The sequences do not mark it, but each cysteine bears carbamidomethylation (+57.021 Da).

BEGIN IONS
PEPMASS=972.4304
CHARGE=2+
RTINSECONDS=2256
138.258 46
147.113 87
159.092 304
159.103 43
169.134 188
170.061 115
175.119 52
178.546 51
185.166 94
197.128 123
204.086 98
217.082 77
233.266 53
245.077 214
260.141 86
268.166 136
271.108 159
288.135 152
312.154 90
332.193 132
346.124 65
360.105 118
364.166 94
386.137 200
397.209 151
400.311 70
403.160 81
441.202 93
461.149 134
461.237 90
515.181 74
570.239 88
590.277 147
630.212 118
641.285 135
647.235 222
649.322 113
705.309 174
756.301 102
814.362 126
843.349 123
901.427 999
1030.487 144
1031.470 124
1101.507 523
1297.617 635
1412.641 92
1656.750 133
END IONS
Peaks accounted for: {"901.427": "y(8)", "1297.617": "y(12)", "1101.507": "y(10)", "159.092": "immonium W", "647.235": "b(5)", "245.077": "int(DE)", "169.134": "int(PV-CO)", "705.309": "y(6)", "288.135": "b(2)", "397.209": "int(PVAE)", "590.277": "y(5)", "1030.487": "y(9)", "268.166": "int(PVA)", "461.149": "int(TDED)", "1656.750": "y(15)", "332.193": "y(3)", "197.128": "int(PV)", "843.349": "b(7)", "360.105": "int(DED)", "649.322": "y(12)++", "441.202": "int(EDPV)", "1412.641": "y(13)", "461.237": "y(4)", "312.154": "int(DPV)", "570.239": "int(PVDEE)", "147.113": "y(1)", "260.141": "a(2)", "403.160": "b(3)", "217.082": "int(TD)", "346.124": "int(TDE)"}
Ranked matches:
#1 WTDEDPVAEPVDEEANK, very high
Modifications: none | Molecular formula: C83H122N20O34 | Mass error: +1.6 ppm | Bonds covered: 12 of 16

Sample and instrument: Peptides were produced with trypsin as the protease. Spectra were acquired by HCD fragmentation.